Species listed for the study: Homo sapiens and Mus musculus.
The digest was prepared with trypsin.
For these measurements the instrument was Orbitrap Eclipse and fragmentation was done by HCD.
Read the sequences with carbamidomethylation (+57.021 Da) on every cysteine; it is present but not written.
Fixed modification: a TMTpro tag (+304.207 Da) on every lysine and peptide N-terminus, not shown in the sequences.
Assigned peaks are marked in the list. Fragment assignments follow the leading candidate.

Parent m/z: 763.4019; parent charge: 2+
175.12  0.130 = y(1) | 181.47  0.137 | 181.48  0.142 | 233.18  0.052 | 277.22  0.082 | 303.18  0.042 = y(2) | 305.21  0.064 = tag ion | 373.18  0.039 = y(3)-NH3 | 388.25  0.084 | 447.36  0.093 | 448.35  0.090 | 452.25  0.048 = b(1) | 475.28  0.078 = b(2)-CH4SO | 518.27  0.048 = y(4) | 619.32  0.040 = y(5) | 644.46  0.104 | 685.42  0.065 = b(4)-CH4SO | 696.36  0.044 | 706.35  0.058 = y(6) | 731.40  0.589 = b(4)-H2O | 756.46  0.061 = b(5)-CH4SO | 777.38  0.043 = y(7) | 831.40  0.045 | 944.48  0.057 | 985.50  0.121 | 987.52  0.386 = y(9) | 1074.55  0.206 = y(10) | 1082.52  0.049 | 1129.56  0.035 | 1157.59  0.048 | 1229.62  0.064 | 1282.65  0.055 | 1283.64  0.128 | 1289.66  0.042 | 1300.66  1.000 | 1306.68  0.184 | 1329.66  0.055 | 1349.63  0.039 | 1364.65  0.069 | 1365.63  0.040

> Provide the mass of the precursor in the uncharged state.
The expression (m/z − 1.00728) × 2 evaluates to 1524.789 Da.

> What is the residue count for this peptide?
It has 11 residues.

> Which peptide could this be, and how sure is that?
M(ox)SPLASTQSQR
Match probability: 0.99